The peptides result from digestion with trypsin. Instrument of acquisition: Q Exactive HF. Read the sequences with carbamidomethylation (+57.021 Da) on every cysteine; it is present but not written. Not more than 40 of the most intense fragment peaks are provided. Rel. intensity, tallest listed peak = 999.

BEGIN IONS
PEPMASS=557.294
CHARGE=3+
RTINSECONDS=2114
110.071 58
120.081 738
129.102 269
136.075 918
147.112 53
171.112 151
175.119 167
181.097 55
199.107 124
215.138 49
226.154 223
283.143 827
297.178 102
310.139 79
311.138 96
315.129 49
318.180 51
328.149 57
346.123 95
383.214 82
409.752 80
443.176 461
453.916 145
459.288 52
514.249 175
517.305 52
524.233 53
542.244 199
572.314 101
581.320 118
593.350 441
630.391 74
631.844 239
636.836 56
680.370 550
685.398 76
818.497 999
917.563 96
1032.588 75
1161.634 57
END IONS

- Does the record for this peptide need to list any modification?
  No, there is none to report.

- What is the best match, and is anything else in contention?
  FYPTEDVPKPLAHR
Confidence: near certain, 99%

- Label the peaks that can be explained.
  y1+ = 175.12; y3+ = 383.21; y5+ = 593.35; y5++ = 297.18; y7+ = 818.50; y7++ = 409.75; y8+ = 917.56; y8++ = 459.29; y9+ = 1032.59; y10+ = 1161.63; y10++ = 581.32; y11++ = 631.84; y12++ = 680.37; y12+++ = 453.92; b2+ = 311.14; y10-H2O++ = 572.31; a2+ = 283.14; internal PT-CO = 171.11; internal PT-H2O = 181.10; internal PT = 199.11; internal PK = 226.15; internal PTE-H2O = 310.14; internal PTE = 328.15; internal TED = 346.12; internal PTED = 443.18; internal PTEDV = 542.24; immonium H = 110.07; immonium F = 120.08; immonium Y = 136.08